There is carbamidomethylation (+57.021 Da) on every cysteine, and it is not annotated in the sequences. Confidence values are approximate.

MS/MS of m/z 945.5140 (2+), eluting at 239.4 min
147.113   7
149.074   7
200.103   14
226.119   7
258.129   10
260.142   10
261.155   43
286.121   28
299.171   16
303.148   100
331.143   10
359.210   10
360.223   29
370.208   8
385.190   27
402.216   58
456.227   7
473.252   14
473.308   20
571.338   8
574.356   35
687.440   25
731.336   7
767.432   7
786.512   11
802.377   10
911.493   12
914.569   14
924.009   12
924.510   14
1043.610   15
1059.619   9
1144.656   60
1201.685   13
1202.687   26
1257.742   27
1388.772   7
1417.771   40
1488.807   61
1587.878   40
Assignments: [(147.113, "y1+"), (261.155, "y2+"), (360.223, "y3+"), (473.308, "y4+"), (574.356, "y5+"), (687.440, "y6+"), (786.512, "y7+"), (914.569, "y8+"), (1043.610, "y9+"), (1144.656, "y10+"), (1257.742, "y11+"), (1417.771, "y12+"), (1488.807, "y13+"), (1587.878, "y14+"), (303.148, "b2+"), (402.216, "b3+"), (473.252, "b4+"), (286.121, "b2-NH3+"), (385.190, "b3-NH3+"), (456.227, "b4-NH3+"), (331.143, "internal-VAC")]
Best hit: [Carbamyl]-MKVACITEQVLTLVNK - 0.98
Modified residues: carbamylation on the N-terminus
Elemental formula: C81H144N22O25S2
Theoretical neutral mass: 1889.0114 Da
Precursor mass error: +1.1 ppm
Explained intensity: 76%
Organism: Homo sapiens

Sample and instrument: Species: Homo sapiens. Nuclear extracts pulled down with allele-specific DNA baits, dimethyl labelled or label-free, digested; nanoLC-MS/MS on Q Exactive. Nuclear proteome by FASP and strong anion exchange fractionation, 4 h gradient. Sample conditions: strain: LoVo. enzyme=trypsin. Ion dissociation was performed by HCD.